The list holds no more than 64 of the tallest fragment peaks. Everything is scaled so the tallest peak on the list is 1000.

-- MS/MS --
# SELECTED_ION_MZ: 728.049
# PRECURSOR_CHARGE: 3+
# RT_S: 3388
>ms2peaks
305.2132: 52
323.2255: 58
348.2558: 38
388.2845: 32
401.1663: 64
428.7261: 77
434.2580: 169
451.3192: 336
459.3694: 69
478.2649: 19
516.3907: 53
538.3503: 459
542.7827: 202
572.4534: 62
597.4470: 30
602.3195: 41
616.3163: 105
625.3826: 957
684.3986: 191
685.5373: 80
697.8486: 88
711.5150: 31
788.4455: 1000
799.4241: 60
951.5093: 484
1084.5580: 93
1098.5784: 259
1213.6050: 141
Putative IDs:
  [+304.2071]-EIHDGLDFYYSSK[+304.2071]: confident
Mods: a TMTpro tag on the N-terminus and a TMTpro tag on K13; Protein: 60S ribosomal export protein NMD3 (NMD3, Q96D46); Observed mass: 2181.125 Da; Order taken from the database: I2-H3
Fragment matches:
  305.21 tag ion
  401.17 internal DGLD
  428.73 b_5^2+
  434.26 b_1
  451.32 y_1
  538.35 y_2
  542.78 b_7^2+
  616.32 b_8^2+
  625.38 y_3
  684.40 b_3
  697.85 b_9^2+
  788.45 y_4
  799.42 b_4
  951.51 y_5
  1084.56 b_7
  1098.58 y_6
  1213.61 y_7

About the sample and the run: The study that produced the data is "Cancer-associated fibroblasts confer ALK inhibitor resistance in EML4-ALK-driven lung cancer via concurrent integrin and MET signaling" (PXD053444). Biological source: Homo sapiens. Sample details: run type: fraction series; extract: whole proteome (no phospho-enrichment); tmt channels: vehicle (DMSO) or ALK inhibitor (AL1), monoculture or coculture with fibroblasts, 4 replicates each; fraction: 13. Digestion protease: trypsin. Which instrument? Q Exactive.